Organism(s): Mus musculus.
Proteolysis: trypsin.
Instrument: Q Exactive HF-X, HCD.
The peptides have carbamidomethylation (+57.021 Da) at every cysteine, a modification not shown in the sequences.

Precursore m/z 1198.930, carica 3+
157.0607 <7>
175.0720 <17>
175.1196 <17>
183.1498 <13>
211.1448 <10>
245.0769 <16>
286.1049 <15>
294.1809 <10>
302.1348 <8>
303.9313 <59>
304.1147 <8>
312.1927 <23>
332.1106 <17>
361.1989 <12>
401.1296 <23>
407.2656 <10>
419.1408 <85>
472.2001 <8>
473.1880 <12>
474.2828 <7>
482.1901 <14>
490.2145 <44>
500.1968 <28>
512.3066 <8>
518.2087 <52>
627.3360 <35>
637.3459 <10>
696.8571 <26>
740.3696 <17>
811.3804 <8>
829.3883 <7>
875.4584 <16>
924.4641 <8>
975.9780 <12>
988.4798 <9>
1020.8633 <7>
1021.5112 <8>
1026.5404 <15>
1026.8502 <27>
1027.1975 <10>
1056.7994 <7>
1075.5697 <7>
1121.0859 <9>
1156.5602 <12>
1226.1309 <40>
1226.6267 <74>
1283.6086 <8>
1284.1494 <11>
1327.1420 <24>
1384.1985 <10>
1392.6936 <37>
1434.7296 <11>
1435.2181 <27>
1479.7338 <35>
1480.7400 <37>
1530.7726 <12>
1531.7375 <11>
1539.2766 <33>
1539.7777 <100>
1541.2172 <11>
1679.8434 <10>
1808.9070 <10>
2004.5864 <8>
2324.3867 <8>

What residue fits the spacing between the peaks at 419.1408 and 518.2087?
The spacing of 99.0679 matches valine (V), whose residue mass is 99.0684.

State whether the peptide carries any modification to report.
None.

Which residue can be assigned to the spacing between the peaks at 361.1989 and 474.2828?
The residue mass of leucine or isoleucine (L/I) is 113.0841, which matches the gap of 113.0839.

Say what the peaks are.
mz,ion
175.1196,y(1)+
361.1989,y(2)+
474.2828,y(3)+
637.3459,y(4)+
875.4584,y(6)+
1075.5697,y(8)+
1392.6936,y(11)+
696.8571,y(11)++
1479.7338,y(12)+
740.3696,y(12)++
1679.8434,y(14)+
1808.9070,y(15)+
1226.1309,y(21)++
1283.6086,y(22)++
1327.1420,y(23)++
1539.2766,y(27)++
175.0720,b(2)+
304.1147,b(3)+
419.1408,b(4)+
518.2087,b(5)+
829.3883,b(8)+
1530.7726,y(27)-NH3++
157.0607,b(2)-H2O+
286.1049,b(3)-H2O+
401.1296,b(4)-H2O+
500.1968,b(5)-H2O+
811.3804,b(8)-H2O+
924.4641,b(9)-H2O+
490.2145,a(5)+
183.1498,internal PL-CO
211.1448,internal PL
245.0769,internal ED
294.1809,internal PLT-H2O
312.1927,internal PLT
332.1106,internal SED
512.3066,internal PLTIS
627.3360,internal PLTISD
1226.6267,y(21)++ iso1
1480.7400,y(12)+ iso1
1539.7777,y(27)++ iso1

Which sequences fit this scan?
SSEDVPLTISDPDLGFLETVSPGYSIHTYLWR (confidence 0.99)

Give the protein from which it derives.
Lysosomal acid glucosylceramidase (Gba1, P17439), residues 482 to 513.

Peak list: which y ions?
y1, y2, y3, y4, y6, y8, y11, y12, y14, y15, y21, y22, y23 and y27.

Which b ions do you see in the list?
b2, b3, b4, b5 and b8.

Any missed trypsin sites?
Count: 0.